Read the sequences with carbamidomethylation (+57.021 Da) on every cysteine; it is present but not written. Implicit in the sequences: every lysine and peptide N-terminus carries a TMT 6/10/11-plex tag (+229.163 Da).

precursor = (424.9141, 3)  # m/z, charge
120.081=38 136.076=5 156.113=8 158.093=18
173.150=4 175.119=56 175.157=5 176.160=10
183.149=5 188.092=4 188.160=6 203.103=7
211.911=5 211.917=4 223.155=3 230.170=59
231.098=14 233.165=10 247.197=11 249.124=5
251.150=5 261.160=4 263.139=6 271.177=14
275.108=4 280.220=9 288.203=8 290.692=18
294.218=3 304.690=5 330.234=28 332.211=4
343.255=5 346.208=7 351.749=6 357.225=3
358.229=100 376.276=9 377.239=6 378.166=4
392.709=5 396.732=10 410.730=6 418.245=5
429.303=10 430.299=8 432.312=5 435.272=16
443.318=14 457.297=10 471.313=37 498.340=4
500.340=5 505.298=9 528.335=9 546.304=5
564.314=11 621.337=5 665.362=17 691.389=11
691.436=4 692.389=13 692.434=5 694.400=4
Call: QLHTEFLR (confidence 0.99)
Calculated mass: 1271.7189 Da
Bond coverage: 7 of 7
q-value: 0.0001
Protein: S-methylmethionine--homocysteine S-methyltransferase BHMT2 (Bhmt2, Q91WS4)
Protein positions: 58-65
Protein's organism: Mus musculus
Precursor neutral mass: 1271.720 Da
Order taken from the database: none
Ion assignments: 358.229 -> b1, 230.170 -> cleaved tag, 175.119 -> y1, 120.081 -> F immonium, 471.313 -> b2, 330.234 -> a1, 158.093 -> y1-NH3, 665.362 -> y5, 435.272 -> y3, 443.318 -> a2, 231.098 -> internal TE, 271.177 -> y2-NH3, 692.389 -> b4-NH3, 564.314 -> y4, 233.165 -> internal FL-CO, 288.203 -> y2, 346.208 -> b4-H2O 2+, 203.103 -> internal TE-CO, 410.730 -> b5-H2O 2+, 304.690 -> b3 2+, 392.709 -> y6-H2O 2+, 418.245 -> y3-NH3, 251.150 -> internal LH, 546.304 -> y4-H2O, 261.160 -> internal FL, 378.166 -> internal TEF, 223.155 -> internal LH-CO

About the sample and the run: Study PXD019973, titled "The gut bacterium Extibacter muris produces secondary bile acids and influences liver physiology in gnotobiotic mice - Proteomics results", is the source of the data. Material from Mus musculus was analysed. The sample: material: liver. Proteins were proteolysed with trypsin. Tandem mass spectra were obtained on Q Exactive HF.